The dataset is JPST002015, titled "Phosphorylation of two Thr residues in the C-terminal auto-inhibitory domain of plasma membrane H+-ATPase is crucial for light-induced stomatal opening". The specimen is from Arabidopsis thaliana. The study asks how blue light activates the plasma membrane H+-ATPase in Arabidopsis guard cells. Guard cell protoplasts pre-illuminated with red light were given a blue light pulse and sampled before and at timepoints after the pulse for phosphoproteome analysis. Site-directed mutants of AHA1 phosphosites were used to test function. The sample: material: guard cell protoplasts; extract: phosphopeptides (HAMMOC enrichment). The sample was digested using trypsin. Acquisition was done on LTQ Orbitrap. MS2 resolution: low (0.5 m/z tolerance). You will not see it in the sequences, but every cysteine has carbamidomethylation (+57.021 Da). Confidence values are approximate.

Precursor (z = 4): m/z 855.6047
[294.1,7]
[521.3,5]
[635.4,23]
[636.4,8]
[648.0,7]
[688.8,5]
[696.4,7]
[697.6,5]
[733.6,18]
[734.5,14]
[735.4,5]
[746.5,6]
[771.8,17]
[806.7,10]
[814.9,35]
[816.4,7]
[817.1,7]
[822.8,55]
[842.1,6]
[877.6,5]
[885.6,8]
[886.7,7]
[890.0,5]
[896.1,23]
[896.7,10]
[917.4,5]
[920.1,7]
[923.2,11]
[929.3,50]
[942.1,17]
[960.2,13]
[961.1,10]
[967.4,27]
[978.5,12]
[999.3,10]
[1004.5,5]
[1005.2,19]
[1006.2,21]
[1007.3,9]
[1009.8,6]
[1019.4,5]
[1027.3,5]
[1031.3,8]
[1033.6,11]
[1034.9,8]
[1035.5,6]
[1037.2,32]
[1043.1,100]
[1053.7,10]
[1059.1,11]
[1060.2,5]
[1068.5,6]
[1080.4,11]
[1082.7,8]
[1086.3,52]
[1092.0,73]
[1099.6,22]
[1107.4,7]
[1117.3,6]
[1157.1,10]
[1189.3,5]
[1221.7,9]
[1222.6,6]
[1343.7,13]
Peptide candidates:
1. YGGDAGDRS[Phospho]PTHYPQAEEGEDEDEVNNLFK (0.60)
2. YGGDAGDRSPTHY[Phospho]PQAEEGEDEDEVNNLFK (0.25)
3. Y[Phospho]GGDAGDRSPTHYPQAEEGEDEDEVNNLFK (0.10)
Peak labels for the leading candidate:
[294.1,7] = y2
[521.3,5] = ?
[635.4,23] = y5
[636.4,8] = y5+i
[648.0,7] = b12^2
[688.8,5] = ?
[696.4,7] = ?
[697.6,5] = ?
[733.6,18] = b20^3
[734.5,14] = ?
[735.4,5] = ?
[746.5,6] = ?
[771.8,17] = b21^3
[806.7,10] = ?
[814.9,35] = b22^3
[816.4,7] = ?
[817.1,7] = ?
[822.8,55] = ?
[842.1,6] = b15^2
[877.6,5] = b16^2
[885.6,8] = ?
[886.7,7] = ?
[890.0,5] = ?
[896.1,23] = b24^3 or y23-98^3
[896.7,10] = ?
[917.4,5] = ?
[920.1,7] = ?
[923.2,11] = ?
[929.3,50] = b25^3
[942.1,17] = b17^2
[960.2,13] = ?
[961.1,10] = ?
[967.4,27] = y24^3 or b26^3
[978.5,12] = y8
[999.3,10] = ?
[1004.5,5] = ?
[1005.2,19] = b27^3
[1006.2,21] = b18^2
[1007.3,9] = ?
[1009.8,6] = ?
[1019.4,5] = ?
[1027.3,5] = ?
[1031.3,8] = ?
[1033.6,11] = ?
[1034.9,8] = ?
[1035.5,6] = ?
[1037.2,32] = ?
[1043.1,100] = b28^3
[1053.7,10] = ?
[1059.1,11] = ?
[1060.2,5] = ?
[1068.5,6] = ?
[1080.4,11] = ?
[1082.7,8] = ?
[1086.3,52] = y29^3
[1092.0,73] = b29^3
[1099.6,22] = b20^2
[1107.4,7] = y9
[1117.3,6] = ?
[1157.1,10] = b21^2
[1189.3,5] = ?
[1221.7,9] = b22^2
[1222.6,6] = ?
[1343.7,13] = b24^2 or y23-98^2